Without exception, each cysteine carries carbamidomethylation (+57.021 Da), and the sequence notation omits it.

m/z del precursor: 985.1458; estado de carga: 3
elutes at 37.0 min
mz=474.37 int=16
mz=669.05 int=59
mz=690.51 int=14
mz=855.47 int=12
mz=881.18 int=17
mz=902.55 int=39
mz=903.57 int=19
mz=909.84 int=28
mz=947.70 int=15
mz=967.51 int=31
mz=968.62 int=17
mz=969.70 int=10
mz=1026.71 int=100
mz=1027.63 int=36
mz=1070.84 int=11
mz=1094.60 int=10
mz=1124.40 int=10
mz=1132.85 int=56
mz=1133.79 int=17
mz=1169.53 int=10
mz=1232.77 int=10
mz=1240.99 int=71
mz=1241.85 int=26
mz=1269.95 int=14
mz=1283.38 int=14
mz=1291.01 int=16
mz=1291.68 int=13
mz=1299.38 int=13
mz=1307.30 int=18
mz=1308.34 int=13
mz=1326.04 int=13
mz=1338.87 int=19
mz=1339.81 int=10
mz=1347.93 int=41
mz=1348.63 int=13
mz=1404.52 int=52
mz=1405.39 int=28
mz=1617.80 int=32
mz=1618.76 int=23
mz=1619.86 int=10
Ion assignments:
y4+	474.37
y11++	669.05
y6+	690.51
y8+	902.55
y8+ 13C	903.57
y23+++	909.84
y24+++	947.70
b17++	1026.71
b19++	1132.85
b21++	1240.99
b22++	1291.01
y22++	1307.30
b23-H2O++	1338.87
b23++	1347.93
b24++	1404.52
b14+	1617.80
b14+ 13C	1618.76
Proposed sequence: LNIGNNNLSNYERDYRDPDTDTLLK (fairly high)
Elemental formula: C125H197N37O46; Error: -2.0 ppm; Explained intensity: 63%; Cleavages seen: 10 of 24; Protein: HTH-type transcriptional regulator ImmR (immR, P96631); Measured neutral mass: 2952.416 Da; Residues the ladder does not order: G4-D14, Y15-D17, P18-D19, T20-D21

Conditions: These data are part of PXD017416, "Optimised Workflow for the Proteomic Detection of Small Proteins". Species sampled: Bacillus subtilis subsp. subtilis str. 168. Experimental condition: strain: 168 trp+; material: cells (intracellular proteins); extract: Lys-C digest; method: LTQ Orbitrap Elite, CID. Fragmentation mode: CID. Expect fragment mass errors of up to 0.5 m/z.